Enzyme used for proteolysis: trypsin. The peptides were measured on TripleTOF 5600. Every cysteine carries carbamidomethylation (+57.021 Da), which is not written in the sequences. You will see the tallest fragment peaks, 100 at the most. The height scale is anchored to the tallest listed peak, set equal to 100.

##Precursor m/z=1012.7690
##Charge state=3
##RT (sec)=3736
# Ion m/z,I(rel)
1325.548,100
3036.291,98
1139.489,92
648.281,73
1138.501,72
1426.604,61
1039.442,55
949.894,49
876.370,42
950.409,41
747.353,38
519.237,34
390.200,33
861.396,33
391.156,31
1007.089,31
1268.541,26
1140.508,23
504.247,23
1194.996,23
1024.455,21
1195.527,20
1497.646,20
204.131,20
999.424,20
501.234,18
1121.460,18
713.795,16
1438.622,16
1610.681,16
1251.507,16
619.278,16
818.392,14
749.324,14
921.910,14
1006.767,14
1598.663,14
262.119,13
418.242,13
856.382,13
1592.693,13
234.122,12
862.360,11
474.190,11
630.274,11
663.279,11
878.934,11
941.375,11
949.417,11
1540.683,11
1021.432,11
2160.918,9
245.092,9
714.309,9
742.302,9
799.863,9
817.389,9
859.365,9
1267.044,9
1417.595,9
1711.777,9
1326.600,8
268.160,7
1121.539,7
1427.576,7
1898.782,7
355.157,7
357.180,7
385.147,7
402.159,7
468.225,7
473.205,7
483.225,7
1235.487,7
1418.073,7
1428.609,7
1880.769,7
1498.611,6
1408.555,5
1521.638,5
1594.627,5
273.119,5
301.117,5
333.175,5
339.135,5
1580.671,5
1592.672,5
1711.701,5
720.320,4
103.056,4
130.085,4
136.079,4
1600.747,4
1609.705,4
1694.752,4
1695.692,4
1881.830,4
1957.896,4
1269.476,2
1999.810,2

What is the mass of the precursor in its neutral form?
The calculation (m/z − 1.00728) × 3 returns 3035.285 Da.

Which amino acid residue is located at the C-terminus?
K (lysine).

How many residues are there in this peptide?
A total of 27 residues.

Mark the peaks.
204.131,y2
333.175,y3
390.200,y4
519.237,y5
648.281,y6
747.353,y7
861.396,y8
1024.455,y9
1139.489,y10
1268.541,y11
1325.548,y12
663.279,y12^2
1426.604,y13
713.795,y13^2
1497.646,y14
749.324,y14^2
1598.663,y15
1898.782,y18
949.894,y18^2
999.424,y19^2
2160.918,y20
1267.044,y23^2
262.119,b2
391.156,b3
504.247,b4
619.278,b5
876.370,b7
1039.442,b8
1138.501,b9
1195.527,b10
1438.622,b12
1610.681,b14
1711.777,b15
130.085,y1-17
501.234,y5-18
630.274,y6-18
1251.507,y11-17
1580.671,y15-18
941.375,y18-17^2
245.092,b2-17
1021.432,b8-18
1121.460,b9-17
1521.638,b13-18
1592.693,b14-18
1880.769,b17-17
234.122,a2
1006.767,prec-18^3
1007.089,prec-17^3
3036.291,prec
357.180,int. LDQ
402.159,int. GNET

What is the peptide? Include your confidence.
{"NFELDQEYVGNETATGEDYNVEEGEGK": "99%"}

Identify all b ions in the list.
b2, b3, b4, b5, b7, b8, b9, b10, b12, b14 and b15.

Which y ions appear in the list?
y2, y3, y4, y5, y6, y7, y8, y9, y10, y11, y12, y13, y14, y15, y18, y19, y20 and y23.

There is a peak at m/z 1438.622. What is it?
The peak at m/z 1438.622 belongs to b12, i.e. the first 12 residues (NFELDQEYVGNE), charge 1+.

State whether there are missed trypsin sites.
Zero missed sites.